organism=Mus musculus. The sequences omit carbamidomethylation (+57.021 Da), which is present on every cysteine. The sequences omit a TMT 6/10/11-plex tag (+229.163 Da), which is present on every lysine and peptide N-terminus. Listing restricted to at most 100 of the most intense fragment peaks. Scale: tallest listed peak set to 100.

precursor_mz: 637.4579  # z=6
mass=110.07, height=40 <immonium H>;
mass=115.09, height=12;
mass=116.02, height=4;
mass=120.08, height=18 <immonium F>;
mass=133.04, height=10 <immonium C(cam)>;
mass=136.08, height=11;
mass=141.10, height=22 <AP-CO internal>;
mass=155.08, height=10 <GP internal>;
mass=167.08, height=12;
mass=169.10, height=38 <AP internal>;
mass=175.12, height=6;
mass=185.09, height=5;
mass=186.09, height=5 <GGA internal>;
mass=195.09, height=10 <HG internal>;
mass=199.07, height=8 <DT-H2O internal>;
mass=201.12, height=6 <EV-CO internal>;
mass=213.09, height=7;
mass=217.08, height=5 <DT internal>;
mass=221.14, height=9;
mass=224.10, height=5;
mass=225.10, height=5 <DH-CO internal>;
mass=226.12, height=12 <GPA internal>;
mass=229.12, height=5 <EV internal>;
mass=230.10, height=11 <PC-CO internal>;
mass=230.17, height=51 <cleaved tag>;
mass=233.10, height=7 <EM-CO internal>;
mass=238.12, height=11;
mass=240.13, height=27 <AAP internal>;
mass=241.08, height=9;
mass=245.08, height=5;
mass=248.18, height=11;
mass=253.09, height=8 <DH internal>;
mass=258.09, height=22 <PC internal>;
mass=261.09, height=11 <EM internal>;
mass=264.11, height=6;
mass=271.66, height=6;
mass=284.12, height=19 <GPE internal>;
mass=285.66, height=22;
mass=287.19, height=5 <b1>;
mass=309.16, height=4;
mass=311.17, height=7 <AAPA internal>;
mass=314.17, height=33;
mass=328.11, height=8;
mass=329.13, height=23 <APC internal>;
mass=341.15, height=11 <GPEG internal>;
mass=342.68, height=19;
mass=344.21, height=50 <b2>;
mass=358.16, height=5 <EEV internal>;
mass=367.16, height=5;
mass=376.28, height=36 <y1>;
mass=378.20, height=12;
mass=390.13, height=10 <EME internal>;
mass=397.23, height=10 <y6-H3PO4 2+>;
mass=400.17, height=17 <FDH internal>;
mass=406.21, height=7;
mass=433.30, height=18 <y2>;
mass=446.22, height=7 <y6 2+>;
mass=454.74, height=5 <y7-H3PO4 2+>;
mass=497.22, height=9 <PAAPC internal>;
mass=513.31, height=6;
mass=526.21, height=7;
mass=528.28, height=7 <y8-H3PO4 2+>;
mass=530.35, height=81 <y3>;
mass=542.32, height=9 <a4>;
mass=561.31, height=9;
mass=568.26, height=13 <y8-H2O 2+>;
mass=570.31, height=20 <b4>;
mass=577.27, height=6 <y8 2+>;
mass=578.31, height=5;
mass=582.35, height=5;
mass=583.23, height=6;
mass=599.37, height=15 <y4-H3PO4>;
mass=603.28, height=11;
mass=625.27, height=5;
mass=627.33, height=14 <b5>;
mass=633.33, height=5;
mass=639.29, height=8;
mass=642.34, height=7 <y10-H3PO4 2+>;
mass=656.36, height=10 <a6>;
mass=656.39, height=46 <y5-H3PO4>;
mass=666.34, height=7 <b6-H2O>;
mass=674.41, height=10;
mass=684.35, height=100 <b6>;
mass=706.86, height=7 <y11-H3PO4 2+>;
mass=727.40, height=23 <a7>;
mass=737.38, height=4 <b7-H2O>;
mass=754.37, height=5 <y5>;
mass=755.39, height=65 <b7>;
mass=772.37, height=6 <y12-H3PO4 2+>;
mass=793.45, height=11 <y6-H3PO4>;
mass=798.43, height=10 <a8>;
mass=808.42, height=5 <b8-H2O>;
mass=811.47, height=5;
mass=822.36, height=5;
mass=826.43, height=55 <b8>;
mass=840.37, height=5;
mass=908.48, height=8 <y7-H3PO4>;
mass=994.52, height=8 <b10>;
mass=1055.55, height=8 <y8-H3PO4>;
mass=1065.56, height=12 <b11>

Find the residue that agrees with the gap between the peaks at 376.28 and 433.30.
A gap of 57.02 fits glycine (G), residue mass 57.02.

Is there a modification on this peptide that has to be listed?
Yes, it carries phosphorylation on S32.

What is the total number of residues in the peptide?
Residue count: 35.

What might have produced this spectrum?
1. GGPEGGAAPAAPCAAGSGPADTEMEEVFDHGS(+79.97)PGK: 99%

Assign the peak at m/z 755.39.
You are looking at b7 at m/z 755.39, which corresponds to the first 7 residues (GGPEGGA), charge 1+.

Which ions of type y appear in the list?
y1, y2, y3, y5, y6 and y8.

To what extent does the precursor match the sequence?
Calculated m/z: 637.4566; error: +2.0 ppm.

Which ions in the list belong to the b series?
b1, b2, b4, b5, b6, b7, b8, b10 and b11.